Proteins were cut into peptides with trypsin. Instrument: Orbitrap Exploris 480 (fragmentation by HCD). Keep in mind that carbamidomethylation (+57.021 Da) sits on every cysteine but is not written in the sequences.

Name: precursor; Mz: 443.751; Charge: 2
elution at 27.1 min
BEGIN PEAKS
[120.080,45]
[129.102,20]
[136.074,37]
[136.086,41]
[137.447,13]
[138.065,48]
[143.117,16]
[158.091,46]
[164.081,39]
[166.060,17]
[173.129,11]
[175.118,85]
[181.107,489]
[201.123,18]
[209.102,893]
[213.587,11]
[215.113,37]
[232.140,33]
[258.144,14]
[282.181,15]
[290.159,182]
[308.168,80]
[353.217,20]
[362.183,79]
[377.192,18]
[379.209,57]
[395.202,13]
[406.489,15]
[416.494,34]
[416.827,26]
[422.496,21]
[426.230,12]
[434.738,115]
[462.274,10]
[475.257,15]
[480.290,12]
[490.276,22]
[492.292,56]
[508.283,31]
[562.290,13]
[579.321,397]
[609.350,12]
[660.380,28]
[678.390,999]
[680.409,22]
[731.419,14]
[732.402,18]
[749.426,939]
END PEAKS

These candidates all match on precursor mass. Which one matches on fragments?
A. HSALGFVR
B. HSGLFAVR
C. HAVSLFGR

Choice C (HAVSLFGR).

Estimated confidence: good
Peak assignments:
- y6, 678.390
- y7, 749.426
- b2, 209.102
- a2, 181.107
- y5, 579.321
- b3-H2O, 290.159
- precursor-H2O^2+, 434.738
- y1, 175.118
- b3, 308.168
- y3-NH3, 362.183
- y3, 379.209
- y4, 492.292
- y1-NH3, 158.091
- imm. F, 120.080
- y2-NH3, 215.113
- y2, 232.140
- b5, 508.283
- y6-H2O, 660.380
- b5-H2O, 490.276
- y7-NH3, 732.402
- b4-H2O, 377.192
- internal SL, 201.123
- y4-NH3, 475.257
- internal AVS, 258.144
- y7-H2O, 731.419
- b4, 395.202
- y5-NH3, 562.290
- a5, 480.290
- internal SL-CO, 173.129